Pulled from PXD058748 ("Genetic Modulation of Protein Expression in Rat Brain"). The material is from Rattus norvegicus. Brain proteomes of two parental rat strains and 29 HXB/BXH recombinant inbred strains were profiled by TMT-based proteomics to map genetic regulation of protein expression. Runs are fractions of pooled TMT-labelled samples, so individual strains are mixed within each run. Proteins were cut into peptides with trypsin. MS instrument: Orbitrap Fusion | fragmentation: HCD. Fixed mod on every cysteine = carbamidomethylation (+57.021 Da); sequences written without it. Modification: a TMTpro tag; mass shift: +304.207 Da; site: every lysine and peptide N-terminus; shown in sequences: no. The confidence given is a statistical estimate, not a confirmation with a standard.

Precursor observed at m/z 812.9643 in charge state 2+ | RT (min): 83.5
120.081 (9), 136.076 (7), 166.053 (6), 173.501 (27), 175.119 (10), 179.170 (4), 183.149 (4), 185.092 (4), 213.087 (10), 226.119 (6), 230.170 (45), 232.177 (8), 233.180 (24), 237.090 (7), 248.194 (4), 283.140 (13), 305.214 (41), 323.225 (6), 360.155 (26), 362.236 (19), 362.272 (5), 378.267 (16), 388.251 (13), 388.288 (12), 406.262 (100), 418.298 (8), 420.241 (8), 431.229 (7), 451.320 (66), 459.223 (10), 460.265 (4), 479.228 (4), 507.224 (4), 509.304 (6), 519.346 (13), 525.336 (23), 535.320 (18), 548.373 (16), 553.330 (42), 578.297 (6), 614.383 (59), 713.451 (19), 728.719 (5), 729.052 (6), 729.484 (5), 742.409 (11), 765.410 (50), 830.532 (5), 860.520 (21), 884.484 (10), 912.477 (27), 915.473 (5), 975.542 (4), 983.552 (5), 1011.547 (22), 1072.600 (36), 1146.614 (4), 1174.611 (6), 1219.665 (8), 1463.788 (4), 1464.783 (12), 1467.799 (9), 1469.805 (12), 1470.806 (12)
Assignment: TFPDFVYK - firm
Precursor mass error: -1.1 ppm
Explained intensity: 63%
Cleavages seen: 7 of 7
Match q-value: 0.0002
Source protein: Dihydropyrimidinase-related protein 4 (Dpysl4, Q62951)
Position in protein: 465-472
Species: Rattus norvegicus
Precursor neutral mass: 1623.914 Da
Fragment matches: 451.32 (y1); 614.38 (y2); 713.45 (y3); 860.52 (y4); 975.54 (y5); 1072.60 (y6); 1219.67 (y7); 406.26 (b1); 553.33 (b2); 765.41 (b4); 912.48 (b5); 1011.55 (b6); 1174.61 (b7); 535.32 (b2-H2O); 378.27 (a1); 525.34 (a2); 884.48 (a5); 983.55 (a6); 1146.61 (a7); 185.09 (PD-CO internal); 213.09 (PD internal); 360.16 (FPD internal); 459.22 (PDFV internal); 507.22 (FPDF internal); 120.08 (immonium F); 136.08 (immonium Y); 305.21 (cleaved tag)